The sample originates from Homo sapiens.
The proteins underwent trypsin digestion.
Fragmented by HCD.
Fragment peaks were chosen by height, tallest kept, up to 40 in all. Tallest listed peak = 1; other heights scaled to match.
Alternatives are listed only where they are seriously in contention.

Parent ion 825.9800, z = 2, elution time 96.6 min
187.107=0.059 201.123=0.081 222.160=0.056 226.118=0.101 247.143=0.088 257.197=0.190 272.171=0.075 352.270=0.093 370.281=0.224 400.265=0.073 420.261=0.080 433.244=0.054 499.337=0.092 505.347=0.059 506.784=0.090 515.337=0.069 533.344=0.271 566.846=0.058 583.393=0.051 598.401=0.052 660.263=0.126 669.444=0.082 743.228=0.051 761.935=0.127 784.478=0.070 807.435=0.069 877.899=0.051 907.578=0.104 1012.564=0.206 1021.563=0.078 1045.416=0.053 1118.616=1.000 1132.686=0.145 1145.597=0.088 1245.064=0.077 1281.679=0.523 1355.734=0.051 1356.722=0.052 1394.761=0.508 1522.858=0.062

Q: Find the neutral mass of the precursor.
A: The value is 1649.945 Da, the product of (m/z − 1.00728) and 2.

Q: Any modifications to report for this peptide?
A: No reportable modification.

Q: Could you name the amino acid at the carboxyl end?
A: Arginine, written R.

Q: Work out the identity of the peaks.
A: y5 = 807.435 | y7 = 1021.563 | y8 = 1118.616 | y9 = 1281.679 | y10 = 1394.761 | y11 = 1522.858 | y11²⁺ = 761.935 | b2 = 257.197 | b3 = 370.281 | b4 = 533.344 | b3-H2O = 352.270 | b4-H2O = 515.337 | a4 = 505.347

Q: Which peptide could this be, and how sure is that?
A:
1) KKIYPTIWWLFR 0.99